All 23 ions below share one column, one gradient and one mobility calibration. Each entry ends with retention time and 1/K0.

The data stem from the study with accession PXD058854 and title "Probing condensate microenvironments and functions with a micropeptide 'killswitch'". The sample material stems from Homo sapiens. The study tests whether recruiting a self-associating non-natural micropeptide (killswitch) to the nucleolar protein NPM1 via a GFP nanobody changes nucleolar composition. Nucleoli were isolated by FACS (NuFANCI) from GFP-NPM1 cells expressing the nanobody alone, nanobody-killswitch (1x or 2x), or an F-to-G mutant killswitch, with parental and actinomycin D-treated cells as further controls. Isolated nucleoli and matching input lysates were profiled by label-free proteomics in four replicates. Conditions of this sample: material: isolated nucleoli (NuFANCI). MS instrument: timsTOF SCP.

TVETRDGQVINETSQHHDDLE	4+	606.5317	19.6	0.880
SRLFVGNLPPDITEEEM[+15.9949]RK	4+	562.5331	36.4	0.860
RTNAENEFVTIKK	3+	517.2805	19.0	0.788
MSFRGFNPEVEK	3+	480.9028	31.5	0.808
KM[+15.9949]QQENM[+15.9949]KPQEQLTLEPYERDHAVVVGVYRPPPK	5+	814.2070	32.7	1.017
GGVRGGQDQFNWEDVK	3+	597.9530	29.9	0.808
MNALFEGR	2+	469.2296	27.6	0.789
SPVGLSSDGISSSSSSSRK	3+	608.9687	19.7	0.910
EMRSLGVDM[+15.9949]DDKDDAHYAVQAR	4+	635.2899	22.0	0.875
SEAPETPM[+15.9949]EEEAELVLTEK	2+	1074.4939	38.4	1.237
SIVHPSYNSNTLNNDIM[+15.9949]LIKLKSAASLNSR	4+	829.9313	42.1	1.040
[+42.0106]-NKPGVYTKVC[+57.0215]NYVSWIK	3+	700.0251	46.2	0.894
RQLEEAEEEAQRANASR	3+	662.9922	16.9	0.915
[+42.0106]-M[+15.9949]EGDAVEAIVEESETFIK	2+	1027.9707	63.2	1.278
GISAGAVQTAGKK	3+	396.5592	13.8	0.707
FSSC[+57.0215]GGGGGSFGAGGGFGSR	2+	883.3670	26.9	1.058
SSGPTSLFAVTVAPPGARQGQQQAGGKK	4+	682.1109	36.7	0.913
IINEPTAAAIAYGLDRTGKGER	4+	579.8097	36.9	0.839
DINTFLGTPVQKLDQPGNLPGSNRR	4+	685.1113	42.4	0.930
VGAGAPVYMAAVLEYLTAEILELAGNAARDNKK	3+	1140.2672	65.3	1.265
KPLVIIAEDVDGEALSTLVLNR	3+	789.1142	55.9	0.939
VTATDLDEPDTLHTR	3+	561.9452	24.5	0.833
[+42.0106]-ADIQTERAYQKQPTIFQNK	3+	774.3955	31.1	0.958